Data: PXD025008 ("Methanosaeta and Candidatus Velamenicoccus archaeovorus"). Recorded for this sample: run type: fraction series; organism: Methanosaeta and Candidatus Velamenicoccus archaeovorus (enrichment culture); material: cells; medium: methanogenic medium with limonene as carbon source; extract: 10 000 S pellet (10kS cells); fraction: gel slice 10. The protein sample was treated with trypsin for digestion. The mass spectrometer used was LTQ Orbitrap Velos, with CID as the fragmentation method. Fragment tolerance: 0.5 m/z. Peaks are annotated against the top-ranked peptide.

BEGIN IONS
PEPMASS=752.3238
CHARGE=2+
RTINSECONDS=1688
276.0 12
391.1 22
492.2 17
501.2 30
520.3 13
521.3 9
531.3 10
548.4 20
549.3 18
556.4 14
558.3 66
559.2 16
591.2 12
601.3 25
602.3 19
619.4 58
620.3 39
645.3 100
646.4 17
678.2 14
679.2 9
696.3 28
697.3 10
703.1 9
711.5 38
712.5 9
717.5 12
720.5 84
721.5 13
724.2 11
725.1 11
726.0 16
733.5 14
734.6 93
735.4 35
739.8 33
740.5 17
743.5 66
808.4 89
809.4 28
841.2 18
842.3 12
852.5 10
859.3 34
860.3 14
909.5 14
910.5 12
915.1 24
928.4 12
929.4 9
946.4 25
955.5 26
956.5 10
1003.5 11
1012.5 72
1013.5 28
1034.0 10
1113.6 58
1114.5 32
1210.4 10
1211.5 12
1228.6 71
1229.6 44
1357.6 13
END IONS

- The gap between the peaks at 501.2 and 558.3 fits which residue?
  A residue mass of 57.0, that of glycine (G), matches the observed gap of 57.1.

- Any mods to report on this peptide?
  Yes, the peptide is modified: oxidation on M1.

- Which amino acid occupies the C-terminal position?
  Lysine, i.e. K.

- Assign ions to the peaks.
  501.2 = y4; 558.3 = y5; 645.3 = y6; 808.4 = y7; 955.5 = y8; 1012.5 = y9; 1113.6 = y10; 1228.6 = y11; 276.0 = b2; 391.1 = b3; 492.2 = b4; 696.3 = b6; 859.3 = b7; 946.4 = b8; 1003.5 = b9; 1357.6 = b12; 531.3 = b5-H2O; 678.2 = b6-H2O; 928.4 = b8-H2O; 1211.5 = b11-H2O or y11-NH3; 743.5 = parent-H2O^2+; 559.2 = y5 M+1; 646.4 = y6 M+1; 697.3 = b6 M+1; 809.4 = y7 M+1; 860.3 = b7 M+1; 956.5 = y8 M+1; 1013.5 = y9 M+1; 1114.5 = y10 M+1

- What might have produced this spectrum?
  M[Oxidation]QDTGFYSGPEQK
Est. probability: 0.99
Could also be: none found

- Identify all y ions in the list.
  y4, y5, y6, y7, y8, y9, y10 and y11.

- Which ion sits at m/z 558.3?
  m/z 558.3 corresponds to y5, i.e. the last 5 residues (GPEQK), charge 1+.